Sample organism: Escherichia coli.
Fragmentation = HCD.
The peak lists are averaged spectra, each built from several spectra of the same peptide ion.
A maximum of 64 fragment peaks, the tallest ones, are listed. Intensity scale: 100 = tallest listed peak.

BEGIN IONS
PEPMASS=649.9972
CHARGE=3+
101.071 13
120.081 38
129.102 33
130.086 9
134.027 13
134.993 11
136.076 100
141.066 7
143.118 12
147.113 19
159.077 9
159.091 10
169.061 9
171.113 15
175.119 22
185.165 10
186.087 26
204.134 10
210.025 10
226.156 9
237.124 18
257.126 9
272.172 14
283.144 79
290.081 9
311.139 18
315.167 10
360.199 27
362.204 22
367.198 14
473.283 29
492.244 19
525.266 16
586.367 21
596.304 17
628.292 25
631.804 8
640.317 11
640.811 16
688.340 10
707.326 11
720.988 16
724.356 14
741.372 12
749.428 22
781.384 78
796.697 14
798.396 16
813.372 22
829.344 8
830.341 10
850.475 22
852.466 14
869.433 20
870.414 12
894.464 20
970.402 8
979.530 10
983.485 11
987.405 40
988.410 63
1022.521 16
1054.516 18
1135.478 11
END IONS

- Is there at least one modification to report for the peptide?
  No reportable modification.

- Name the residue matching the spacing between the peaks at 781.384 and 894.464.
  A difference of 113.080 is observed; it matches leucine or isoleucine (L/I), residue mass 113.084.

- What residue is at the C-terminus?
  K, that is, lysine.

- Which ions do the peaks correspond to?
  * 101.071 = imm(Q)
* 129.102 = y1-H2O
* 130.086 = y1-NH3
* 136.076 = imm(Y)
* 147.113 = y1
* 169.061 = b2-NH3
* 186.087 = b2
* 257.126 = GQA internal
* 362.204 = y3
* 492.244 = b10^2
* 525.266 = y4
* 596.304 = y5
* 628.292 = PKDSEA internal
* 724.356 = y6
* 781.384 = y7
* 813.372 = b8
* 894.464 = y8
* 983.485 = b10
* 1022.521 = y10
* 1054.516 = b11

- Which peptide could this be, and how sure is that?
  1) ANPKDSEALGALGQAYSQK - 99%

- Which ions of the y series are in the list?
  y1, y3, y4, y5, y6, y7, y8 and y10.

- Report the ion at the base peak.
  m/z 136.076 is due to imm(Y), that is, the immonium ion of tyrosine.

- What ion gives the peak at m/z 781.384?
  m/z 781.384 is y7: the last 7 residues (GQAYSQK), charge 1+.

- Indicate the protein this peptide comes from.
  Cellulose synthase operon protein C (bcsC, P37650), residues 298 to 316.